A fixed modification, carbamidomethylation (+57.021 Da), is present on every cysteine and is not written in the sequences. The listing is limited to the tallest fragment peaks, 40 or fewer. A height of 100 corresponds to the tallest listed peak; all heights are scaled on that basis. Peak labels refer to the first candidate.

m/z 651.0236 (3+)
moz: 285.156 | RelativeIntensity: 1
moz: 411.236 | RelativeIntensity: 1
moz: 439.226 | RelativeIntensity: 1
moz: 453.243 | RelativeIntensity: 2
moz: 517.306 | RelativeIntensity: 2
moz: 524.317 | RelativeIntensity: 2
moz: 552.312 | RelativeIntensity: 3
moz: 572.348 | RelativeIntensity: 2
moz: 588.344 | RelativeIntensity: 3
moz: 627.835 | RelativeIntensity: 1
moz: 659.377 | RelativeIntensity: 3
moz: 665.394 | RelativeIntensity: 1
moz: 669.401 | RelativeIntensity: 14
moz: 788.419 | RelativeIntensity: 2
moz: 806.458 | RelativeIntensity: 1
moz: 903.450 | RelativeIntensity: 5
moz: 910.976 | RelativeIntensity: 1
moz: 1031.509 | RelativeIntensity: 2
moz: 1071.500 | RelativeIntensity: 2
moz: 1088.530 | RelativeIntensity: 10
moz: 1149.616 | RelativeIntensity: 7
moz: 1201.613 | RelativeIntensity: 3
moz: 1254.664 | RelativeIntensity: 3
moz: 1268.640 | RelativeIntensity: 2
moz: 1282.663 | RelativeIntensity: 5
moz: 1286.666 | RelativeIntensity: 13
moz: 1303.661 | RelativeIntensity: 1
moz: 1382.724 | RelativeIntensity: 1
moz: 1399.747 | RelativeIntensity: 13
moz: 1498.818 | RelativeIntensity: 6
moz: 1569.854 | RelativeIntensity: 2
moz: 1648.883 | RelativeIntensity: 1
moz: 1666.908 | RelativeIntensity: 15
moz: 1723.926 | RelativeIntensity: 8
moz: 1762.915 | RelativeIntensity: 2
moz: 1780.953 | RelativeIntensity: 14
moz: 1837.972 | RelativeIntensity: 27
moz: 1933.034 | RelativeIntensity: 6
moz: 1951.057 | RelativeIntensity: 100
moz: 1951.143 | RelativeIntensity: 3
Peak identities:
572.348 y5
669.401 y6 +P
806.458 y7 +H
1149.616 y11
1286.666 y12 +H
1399.747 y13 +I
1498.818 y14 +V
1569.854 y15 +A
1666.908 y16 +P
1723.926 y17 +G
1780.953 y18 +G
1837.972 y19 +G
285.156 b4
453.243 b6 +PA
552.312 b7 +V
665.394 b8 +I
1282.663 b14
1382.724 y13-NH3
1648.883 y16-H2O
910.976 y19-NH3²⁺
524.317 a7
1254.664 a14
1951.057 precursor
Proposed peptide: LGGGPAVIHGTANHPNLVAR
Posterior probability: 99%
Modified residues: none
Theoretical neutral mass: 1950.0548 Da
Precursor error: -3.0 ppm
Bond coverage: 12 of 19
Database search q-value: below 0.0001
Protein: Peptidase M42 family protein (Amuc_0537, B2UP05)
Precursor neutral mass: 1950.049 Da
Residues whose order the peaks leave open: G10-N13, N16-R20
Likely co-fragmented peptide: VIGQDEAASAIAR (2+, m/z 650.85): y5 517.306, y6 588.344, y7 659.377, y8 788.419, y9 903.450, y10 1031.509, y11 1088.530, y12 1201.613

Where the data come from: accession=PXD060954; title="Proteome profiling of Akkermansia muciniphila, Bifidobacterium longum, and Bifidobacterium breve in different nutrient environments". Origin (species): Akkermansia muciniphila ATCC BAA-835. The sample: strain: ATCC BAA-835; treatment: monoculture; medium: BHI base medium; material: cell pellet; time: 24 h. Proteolytic enzyme: trypsin. The instrument was timsTOF Pro.